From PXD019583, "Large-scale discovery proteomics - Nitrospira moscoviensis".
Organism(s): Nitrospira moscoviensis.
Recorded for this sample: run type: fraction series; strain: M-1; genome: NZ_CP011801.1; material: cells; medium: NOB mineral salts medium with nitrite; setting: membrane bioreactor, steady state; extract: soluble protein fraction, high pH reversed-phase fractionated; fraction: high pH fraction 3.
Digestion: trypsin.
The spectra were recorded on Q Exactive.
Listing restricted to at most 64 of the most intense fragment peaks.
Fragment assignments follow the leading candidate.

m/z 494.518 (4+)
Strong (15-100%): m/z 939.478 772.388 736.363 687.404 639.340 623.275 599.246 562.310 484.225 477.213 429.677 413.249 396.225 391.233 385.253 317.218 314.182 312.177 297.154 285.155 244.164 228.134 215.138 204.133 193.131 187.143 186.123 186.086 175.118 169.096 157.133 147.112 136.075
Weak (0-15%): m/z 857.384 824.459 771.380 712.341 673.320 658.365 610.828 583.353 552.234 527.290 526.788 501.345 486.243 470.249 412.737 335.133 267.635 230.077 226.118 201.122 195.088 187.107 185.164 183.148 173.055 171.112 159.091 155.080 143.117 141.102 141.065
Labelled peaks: y1 +K 147.112; y2 +G 204.133; y3 +L 317.218; y5 +LA 501.345; y7 +GE 687.404; y8 +H 824.459; y8 2+ 412.737; y9 +D 939.478; y9 2+ 470.249; y10 2+ +I 526.788; y11 2+ +A 562.310; y12 2+ +P 610.828; y13 2+ +G 639.340; b2 +KG 186.123; b3 +Q 314.182; b4 +V 413.249; b6 +LG 583.353; y2-NH3 187.107; b2-NH3 169.096; b3-NH3 297.154; b4-NH3 396.225; a4 385.253; int. GPA 226.118; int. GDG 230.077; int. GQV 285.155
Interpretation: KGQVLGDGPAIDHGELALGK, probability 99%
Mods: none
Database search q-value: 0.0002
Protein match: DNA-directed RNA polymerase subunit beta (rpoB, A0A0K2GAJ6)
Residues: 787-806
Organism: Nitrospira moscoviensis